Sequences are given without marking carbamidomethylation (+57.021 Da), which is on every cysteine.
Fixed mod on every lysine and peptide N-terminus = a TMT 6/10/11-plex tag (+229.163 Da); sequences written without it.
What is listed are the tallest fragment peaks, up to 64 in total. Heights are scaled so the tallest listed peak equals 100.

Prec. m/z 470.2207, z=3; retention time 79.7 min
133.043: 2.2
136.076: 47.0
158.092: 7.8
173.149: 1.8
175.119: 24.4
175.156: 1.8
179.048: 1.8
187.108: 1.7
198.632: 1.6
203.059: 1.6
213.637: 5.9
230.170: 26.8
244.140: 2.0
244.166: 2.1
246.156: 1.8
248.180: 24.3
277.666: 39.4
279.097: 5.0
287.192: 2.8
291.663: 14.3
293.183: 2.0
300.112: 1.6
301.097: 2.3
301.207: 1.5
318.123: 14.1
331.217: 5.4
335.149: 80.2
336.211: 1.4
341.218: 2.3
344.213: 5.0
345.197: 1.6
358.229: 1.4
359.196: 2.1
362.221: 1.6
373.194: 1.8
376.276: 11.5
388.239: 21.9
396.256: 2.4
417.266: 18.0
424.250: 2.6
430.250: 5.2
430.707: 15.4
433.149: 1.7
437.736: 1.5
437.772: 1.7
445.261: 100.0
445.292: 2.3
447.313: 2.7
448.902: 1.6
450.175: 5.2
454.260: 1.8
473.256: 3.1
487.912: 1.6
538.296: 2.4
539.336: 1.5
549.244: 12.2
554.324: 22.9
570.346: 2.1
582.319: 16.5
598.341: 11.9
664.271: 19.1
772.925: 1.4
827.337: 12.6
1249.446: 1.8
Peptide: TGGHYDVDCR - 99%
PTMs: only the fixed ones
Formula: C55[13C]4H90N17[15N]O20S
Theoretical neutral mass: 1407.6404 Da
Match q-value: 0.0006
Termini: one end was not made by the enzyme
Order taken from the database: none
Ions assigned: 133.043 is immonium C(cam); 136.076 is immonium Y; 158.092 is y1-NH3; 175.119 is y1; 230.170 is tag ion; 279.097 is internal-YD; 291.663 is b4(2+); 318.123 is y2-NH3; 331.217 is b1; 335.149 is y2; 373.194 is b5(2+); 388.239 is b2; 417.266 is a3; 430.707 is b6(2+); 433.149 is y3-NH3; 445.261 is b3; 450.175 is y3; 549.244 is y4; 554.324 is a4; 582.319 is b4; 664.271 is y5; 827.337 is y6

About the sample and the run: The sample was sourced from Homo sapiens. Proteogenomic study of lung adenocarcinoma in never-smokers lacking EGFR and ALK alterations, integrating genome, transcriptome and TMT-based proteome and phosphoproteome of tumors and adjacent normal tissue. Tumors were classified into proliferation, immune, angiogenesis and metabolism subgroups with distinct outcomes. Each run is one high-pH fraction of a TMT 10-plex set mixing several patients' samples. The peptides come from proteins digested with trypsin. Peptides were fragmented with HCD and the spectra were recorded on Q Exactive.